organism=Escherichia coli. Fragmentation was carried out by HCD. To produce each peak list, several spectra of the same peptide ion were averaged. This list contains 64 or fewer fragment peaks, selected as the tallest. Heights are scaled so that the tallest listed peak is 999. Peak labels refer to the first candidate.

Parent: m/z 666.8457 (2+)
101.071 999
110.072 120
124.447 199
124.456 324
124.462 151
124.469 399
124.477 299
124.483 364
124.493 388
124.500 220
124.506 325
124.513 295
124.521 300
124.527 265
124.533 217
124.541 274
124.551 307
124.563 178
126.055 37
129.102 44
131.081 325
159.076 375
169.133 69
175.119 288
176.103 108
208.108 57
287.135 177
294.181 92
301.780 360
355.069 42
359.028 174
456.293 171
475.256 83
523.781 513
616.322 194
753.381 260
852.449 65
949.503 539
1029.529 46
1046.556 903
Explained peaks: 175.119 (y1), 456.293 (y4), 616.322 (y5), 753.381 (y6), 852.449 (y7), 949.503 (y8), 475.256 (y8^2+), 1046.556 (y9), 523.781 (y9^2+), 159.076 (b2), 287.135 (b3), 1029.529 (y9-NH3), 131.081 (a2), 294.181 (internal PPV), 101.071 (Imm-Q), 110.072 (Imm-H)
Rank 1: SAQPPVHC(cam)PLAR [0.99]
PTMs: carbamidomethylation on C8; Elemental formula: C57H93N19O16S; Calculated mass: 1331.6768 Da; Cleavages seen: 8 of 11; Protein match: Glucans biosynthesis protein D (mdoD, P40120); Organism: Escherichia coli; Residues the ladder does not order: S1-A2, P9-A11